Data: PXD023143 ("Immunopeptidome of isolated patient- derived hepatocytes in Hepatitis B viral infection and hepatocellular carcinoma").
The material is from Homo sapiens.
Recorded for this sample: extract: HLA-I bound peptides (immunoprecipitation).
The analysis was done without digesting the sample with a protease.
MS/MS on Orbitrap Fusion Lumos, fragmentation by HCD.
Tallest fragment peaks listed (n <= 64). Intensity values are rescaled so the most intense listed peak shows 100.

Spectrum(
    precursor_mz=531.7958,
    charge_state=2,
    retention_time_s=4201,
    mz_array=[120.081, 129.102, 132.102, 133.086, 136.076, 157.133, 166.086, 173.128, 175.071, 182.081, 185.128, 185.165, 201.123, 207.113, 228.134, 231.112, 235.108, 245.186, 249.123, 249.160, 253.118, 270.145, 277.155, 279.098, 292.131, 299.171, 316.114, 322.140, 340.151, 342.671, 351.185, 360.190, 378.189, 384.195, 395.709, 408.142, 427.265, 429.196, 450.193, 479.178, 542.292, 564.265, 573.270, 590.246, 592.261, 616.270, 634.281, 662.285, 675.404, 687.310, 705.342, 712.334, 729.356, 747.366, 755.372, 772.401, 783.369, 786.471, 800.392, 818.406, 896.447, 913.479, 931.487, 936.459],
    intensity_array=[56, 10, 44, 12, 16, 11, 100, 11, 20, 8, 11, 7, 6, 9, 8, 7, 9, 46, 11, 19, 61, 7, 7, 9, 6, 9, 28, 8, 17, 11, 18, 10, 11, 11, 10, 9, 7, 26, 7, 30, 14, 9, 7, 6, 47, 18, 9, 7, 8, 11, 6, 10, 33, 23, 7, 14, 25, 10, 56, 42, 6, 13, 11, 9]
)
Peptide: EFDKNIALL
Assignment confidence: 99%
Modified residues: none
Monoisotopic mass: 1061.5757 Da
Precursor mass error: +1.3 ppm
Bonds covered: 5 of 8
Source protein: FYVE, RhoGEF and PH domain-containing protein 6 (FGD6, Q6ZV73)
Neutral mass: 1061.577 Da
Peak annotations:
120.081  imm F
800.392  b7-18
245.186  y2
132.102  y1
818.406  b7
729.356  b6-18
747.366  b6
616.270  b5-18
913.479  b8-18
249.123  a2
931.487  b8
786.471  y7
634.281  b5
299.171  int NIA
427.265  int KNIA